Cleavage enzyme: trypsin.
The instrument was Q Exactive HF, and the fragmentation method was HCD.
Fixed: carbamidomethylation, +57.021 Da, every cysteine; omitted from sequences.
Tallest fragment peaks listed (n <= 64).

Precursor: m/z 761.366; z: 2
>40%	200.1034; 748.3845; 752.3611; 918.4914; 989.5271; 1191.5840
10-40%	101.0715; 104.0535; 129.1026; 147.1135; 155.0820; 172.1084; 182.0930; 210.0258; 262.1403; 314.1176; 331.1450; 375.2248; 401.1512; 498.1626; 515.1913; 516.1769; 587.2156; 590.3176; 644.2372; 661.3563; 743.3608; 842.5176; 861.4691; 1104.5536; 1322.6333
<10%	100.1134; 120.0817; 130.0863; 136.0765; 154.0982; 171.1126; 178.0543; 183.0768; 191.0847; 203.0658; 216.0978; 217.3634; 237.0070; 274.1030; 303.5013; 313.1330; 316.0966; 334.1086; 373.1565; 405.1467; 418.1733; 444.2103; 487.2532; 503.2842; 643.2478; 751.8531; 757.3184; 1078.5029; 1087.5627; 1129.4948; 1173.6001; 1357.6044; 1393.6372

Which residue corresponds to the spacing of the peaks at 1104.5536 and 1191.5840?
That is a gap of 87.0304, so it matches serine (S) (residue mass 87.0320).

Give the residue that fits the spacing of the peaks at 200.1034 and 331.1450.
The gap is 131.0416, which matches methionine (M), residue mass 131.0405.

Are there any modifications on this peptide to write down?
No.

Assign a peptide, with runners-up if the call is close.
#1 QAMSDAGLSASQIDK - almost certain, 99%

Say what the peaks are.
{"101.0715": "a1", "104.0535": "M immonium", "129.1026": "y1-H2O", "130.0863": "y1-NH3", "147.1135": "y1", "171.1126": "internal GL", "172.1084": "a2", "182.0930": "b2-H2O", "183.0768": "b2-NH3", "200.1034": "b2", "203.0658": "internal SD", "216.0978": "internal SQ", "262.1403": "y2", "274.1030": "internal SDA", "313.1330": "b3-H2O", "314.1176": "b3-NH3", "316.0966": "internal MSD-H2O", "331.1450": "b3", "334.1086": "internal MSD", "375.2248": "y3", "401.1512": "b4-NH3", "405.1467": "internal AMSD", "418.1733": "b4", "444.2103": "internal SQID", "503.2842": "y4", "515.1913": "b5-H2O", "516.1769": "b5-NH3", "587.2156": "b6-NH3", "590.3176": "y5", "643.2478": "b7-H2O", "644.2372": "b7-NH3", "661.3563": "y6", "748.3845": "y7", "752.3611": "prec-H2O++", "757.3184": "b8-NH3", "861.4691": "y8", "918.4914": "y9", "989.5271": "y10", "1104.5536": "y11", "1129.4948": "b12-H2O", "1191.5840": "y12", "1322.6333": "y13", "1357.6044": "b14-H2O"}

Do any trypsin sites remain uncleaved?
Count: 0.